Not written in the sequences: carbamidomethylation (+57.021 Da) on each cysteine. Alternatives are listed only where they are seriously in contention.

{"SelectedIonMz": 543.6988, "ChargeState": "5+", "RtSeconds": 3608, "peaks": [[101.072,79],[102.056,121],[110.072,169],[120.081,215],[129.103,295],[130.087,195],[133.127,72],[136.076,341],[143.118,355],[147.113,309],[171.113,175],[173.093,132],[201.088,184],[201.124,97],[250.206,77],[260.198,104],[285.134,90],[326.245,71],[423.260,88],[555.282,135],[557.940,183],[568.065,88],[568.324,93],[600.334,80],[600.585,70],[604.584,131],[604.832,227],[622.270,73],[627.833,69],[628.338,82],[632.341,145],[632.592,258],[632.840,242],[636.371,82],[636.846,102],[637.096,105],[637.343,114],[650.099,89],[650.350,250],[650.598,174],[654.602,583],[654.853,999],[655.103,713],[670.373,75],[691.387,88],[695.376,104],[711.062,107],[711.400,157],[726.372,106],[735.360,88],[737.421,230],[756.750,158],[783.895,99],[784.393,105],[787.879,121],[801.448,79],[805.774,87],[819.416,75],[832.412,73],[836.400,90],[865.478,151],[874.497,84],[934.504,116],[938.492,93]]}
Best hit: VAEFHTELERLPAKDIQTNVYIK (90%)
Mods: none; Formula: C123H196N32O37; Calculated monoisotopic mass: 2713.4439 Da; Cleavages seen: 10 of 22; From protein: 26S proteasome non-ATPase regulatory subunit 8 (PSMD8, P48556); Location: 205-227; Residues whose order the peaks leave open: V1-A2, T6-I16, N19-V20
Interpreted peaks:
* 147.11 = y1
* 260.20 = y2
* 423.26 = y3
* 636.37 = y5
* 737.42 = y6
* 865.48 = y7
* 711.06 = y18(3+)
* 756.75 = y19(3+)
* 805.77 = y20(3+)
* 171.11 = b2
* 129.10 = y1-18
* 130.09 = y1-17
* 143.12 = a2
* 101.07 = Q immonium
* 102.06 = E immonium
* 110.07 = H immonium
* 120.08 = F immonium
* 136.08 = Y immonium
* 711.40 = y18(3+) iso1

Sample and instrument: The sample was prepared from Homo sapiens. Recorded for this sample: extract: whole proteome; method: triplex SILAC (light/medium/heavy), basic reversed-phase fractionation, Q Exactive; silac mix: light DMSO, medium lenalidomide 1 uM, heavy lenalidomide 10 uM; fraction: 12. Proteins were digested with trypsin. Spectra were acquired by HCD fragmentation.